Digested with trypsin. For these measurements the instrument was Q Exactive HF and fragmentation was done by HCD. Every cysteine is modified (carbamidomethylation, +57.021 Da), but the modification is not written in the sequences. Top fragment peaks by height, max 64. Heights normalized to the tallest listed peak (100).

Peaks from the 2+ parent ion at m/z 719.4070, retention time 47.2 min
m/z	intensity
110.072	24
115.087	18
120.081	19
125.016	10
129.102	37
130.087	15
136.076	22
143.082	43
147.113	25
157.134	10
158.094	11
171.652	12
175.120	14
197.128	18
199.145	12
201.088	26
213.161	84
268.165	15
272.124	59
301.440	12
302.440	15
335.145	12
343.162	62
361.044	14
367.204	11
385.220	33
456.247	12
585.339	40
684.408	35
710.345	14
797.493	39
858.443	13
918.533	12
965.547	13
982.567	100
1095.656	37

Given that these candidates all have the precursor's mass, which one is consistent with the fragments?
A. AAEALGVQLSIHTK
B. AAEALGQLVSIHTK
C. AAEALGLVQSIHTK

Pick B, AAEALGQLVSIHTK. In terms of matched b and y ions, the counts are 9 for A, 11 for B and 9 for C.

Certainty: confident, 99%
Peak labels: y9 (982.567); internal-LV (213.161); b4 (343.162); b3 (272.124); b2 (143.082); y5 (585.339); y7 (797.493); y10 (1095.656); y1-18 (129.102); y6 (684.408); y3 (385.220); internal-AE (201.088); y1 (147.113); imm(H) (110.072); a2 (115.087); y1-17 (130.087); y9-17 (965.547); b5 (456.247); y3-18 (367.204)